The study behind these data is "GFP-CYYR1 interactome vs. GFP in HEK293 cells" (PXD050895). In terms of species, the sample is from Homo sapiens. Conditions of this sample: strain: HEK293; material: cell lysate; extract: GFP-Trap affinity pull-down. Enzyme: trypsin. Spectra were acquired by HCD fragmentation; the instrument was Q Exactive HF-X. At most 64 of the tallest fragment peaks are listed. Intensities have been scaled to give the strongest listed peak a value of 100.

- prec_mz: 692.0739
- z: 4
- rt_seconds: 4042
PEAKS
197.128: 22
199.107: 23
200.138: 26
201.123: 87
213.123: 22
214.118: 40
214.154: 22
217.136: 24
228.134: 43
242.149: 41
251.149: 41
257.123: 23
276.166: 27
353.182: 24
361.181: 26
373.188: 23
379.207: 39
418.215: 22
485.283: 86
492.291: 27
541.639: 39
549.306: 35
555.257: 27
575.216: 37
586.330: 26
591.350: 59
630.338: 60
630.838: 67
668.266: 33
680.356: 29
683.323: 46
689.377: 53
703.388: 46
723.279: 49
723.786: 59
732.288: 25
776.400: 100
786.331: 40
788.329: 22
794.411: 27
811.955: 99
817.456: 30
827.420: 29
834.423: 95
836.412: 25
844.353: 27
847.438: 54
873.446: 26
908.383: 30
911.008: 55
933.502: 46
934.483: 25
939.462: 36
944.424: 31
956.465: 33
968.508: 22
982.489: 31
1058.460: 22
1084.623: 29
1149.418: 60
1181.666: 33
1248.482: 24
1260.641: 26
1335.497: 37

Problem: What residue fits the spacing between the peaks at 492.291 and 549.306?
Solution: The match is glycine (G): gap 57.015, residue mass 57.021.

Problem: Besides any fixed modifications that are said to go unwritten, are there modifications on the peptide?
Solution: No, there is none to report.

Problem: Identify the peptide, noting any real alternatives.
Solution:
1. IHQIGPGMVQQIQSVCMECQGHGER, probability 0.99

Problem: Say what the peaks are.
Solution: 834.423 -> b8, 1149.418 -> y10, 723.786 -> y13-NH3^2, 723.279 -> y13-H2O^2, 683.323 -> y6, 703.388 -> b7, 933.502 -> b9, 251.149 -> b2, 786.331 -> y7, 379.207 -> b3, 1335.497 -> y12, 575.216 -> y10^2, 549.306 -> b5, 668.266 -> y12^2, 908.383 -> y16-NH3^2, 492.291 -> b4, 844.353 -> y15-NH3^2, 555.257 -> y5, 361.181 -> y3, 732.288 -> y13^2, 1248.482 -> y11